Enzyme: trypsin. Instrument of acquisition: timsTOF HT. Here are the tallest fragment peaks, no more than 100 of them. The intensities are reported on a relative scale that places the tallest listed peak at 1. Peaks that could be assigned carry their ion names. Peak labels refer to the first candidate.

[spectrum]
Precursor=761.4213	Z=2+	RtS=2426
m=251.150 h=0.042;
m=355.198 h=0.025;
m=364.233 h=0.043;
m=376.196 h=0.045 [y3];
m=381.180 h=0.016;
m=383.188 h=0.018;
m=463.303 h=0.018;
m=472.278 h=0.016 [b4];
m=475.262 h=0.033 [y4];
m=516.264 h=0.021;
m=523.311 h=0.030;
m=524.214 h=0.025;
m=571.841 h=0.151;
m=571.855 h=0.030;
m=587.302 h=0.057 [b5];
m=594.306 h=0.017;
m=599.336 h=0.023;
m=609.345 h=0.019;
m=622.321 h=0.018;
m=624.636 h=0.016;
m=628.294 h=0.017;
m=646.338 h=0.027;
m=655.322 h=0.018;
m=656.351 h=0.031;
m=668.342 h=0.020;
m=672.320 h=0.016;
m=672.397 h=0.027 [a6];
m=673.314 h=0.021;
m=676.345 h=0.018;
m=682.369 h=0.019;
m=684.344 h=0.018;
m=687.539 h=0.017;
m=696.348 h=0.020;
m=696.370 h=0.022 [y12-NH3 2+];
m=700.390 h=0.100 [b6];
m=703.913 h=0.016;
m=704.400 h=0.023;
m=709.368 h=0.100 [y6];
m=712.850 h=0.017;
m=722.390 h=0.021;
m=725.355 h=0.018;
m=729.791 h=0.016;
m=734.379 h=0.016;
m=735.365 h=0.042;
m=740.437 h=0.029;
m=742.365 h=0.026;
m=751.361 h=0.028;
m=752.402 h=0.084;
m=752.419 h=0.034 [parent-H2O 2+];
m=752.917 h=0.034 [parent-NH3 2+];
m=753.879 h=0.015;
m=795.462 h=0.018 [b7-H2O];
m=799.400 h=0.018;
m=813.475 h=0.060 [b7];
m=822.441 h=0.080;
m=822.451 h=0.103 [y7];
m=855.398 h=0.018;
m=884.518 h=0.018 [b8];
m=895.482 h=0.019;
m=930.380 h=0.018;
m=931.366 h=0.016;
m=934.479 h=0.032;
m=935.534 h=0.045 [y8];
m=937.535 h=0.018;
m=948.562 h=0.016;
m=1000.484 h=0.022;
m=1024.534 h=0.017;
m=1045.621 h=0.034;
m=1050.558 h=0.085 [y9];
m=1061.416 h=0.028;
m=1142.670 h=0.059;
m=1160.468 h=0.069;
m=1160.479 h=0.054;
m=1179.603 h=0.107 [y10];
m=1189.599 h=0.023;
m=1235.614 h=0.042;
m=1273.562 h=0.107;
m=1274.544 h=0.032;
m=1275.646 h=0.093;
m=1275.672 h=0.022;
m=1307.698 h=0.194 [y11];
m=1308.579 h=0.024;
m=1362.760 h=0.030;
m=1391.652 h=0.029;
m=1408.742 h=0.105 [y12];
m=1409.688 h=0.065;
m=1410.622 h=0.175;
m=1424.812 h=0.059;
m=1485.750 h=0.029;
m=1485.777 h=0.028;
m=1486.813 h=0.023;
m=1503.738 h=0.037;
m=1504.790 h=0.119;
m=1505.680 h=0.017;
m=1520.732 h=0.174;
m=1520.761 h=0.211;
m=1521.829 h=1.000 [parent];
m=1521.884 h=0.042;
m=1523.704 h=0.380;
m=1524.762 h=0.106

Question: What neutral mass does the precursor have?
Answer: The neutral mass is 1520.828 Da, from (m/z − 1.00728) × 2.

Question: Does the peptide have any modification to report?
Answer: No, nothing to report.

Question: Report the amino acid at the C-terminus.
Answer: Arginine, i.e. R.

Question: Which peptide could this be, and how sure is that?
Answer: ITKEDILAYVSNR [99%]

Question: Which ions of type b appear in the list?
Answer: b4, b5, b6, b7 and b8.